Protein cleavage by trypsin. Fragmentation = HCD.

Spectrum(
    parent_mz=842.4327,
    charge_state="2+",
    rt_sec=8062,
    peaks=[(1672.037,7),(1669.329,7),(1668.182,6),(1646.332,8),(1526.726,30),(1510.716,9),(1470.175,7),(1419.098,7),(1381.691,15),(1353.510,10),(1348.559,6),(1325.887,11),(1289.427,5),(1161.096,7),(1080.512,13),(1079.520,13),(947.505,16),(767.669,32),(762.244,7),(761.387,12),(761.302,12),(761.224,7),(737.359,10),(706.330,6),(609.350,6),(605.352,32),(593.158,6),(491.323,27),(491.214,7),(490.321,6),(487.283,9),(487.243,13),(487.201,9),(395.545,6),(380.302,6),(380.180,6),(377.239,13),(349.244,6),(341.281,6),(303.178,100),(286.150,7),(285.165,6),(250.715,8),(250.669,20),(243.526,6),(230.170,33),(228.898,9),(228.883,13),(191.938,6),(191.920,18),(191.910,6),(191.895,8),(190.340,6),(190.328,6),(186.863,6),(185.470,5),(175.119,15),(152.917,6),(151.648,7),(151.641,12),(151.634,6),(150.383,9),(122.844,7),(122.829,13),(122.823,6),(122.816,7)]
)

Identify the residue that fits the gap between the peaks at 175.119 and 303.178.
The separation is 128.059, consistent with glutamine (Q) at residue mass 128.059.

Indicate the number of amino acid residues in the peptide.
The peptide has 12 residues.

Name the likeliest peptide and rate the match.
{"[TMT6plex]-FIDLNDFTADQR": "99%"}

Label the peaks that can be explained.
y2 = 303.178, whole tag = 230.170, b3 = 605.352, b6 = 947.505, y1 = 175.119, b10 = 1381.691, y9 = 1079.520, b1 = 377.239, y6 = 737.359, y2-NH3 = 286.150, b2 = 490.321, y2-H2O = 285.165, a1 = 349.244

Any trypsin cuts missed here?
None.

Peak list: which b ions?
b1, b2, b3, b6 and b10.